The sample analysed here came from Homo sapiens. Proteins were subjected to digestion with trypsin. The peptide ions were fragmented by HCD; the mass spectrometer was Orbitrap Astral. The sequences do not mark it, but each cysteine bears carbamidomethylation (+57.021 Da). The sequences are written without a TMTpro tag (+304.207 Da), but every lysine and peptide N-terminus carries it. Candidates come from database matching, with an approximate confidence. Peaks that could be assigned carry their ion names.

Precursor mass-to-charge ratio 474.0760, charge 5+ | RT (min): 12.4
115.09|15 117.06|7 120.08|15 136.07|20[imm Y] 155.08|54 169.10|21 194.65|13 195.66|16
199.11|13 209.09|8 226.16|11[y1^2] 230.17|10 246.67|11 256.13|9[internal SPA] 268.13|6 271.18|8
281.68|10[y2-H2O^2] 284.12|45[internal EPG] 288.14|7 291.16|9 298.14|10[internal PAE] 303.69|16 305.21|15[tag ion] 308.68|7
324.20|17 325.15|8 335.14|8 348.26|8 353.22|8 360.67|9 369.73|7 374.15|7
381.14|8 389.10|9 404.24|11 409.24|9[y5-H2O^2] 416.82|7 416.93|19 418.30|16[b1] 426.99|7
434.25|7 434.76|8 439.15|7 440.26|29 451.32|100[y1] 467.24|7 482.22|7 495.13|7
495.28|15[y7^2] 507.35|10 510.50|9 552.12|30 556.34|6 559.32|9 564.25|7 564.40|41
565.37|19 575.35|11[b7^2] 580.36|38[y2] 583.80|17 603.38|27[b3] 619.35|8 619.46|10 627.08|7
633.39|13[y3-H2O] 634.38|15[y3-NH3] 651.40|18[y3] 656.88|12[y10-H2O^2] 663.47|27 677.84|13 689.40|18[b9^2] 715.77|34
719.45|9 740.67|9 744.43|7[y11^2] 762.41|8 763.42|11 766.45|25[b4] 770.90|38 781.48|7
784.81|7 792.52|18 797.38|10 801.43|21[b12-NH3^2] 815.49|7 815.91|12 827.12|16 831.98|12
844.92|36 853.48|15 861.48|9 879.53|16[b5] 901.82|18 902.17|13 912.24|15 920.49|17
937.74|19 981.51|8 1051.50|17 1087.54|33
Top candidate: LGQYIR[+0.9840]LVEPGSPAEK
Probability correct: 85%
Other candidates: none
PTMs: citrullination on R6
Calculated mass: 2365.3502 Da
Precursor error: -2.8 ppm
Bond coverage: 9 of 15
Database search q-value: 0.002
Protein: Na(+)/H(+) exchange regulatory cofactor NHE-RF1 (NHERF1, O14745)
Residues: 35-50
Taxon: Homo sapiens
Neutral mass: 2365.344 Da
Residues the ladder does not order: G2-Q3, R6-L7, V8-E9, P10-P13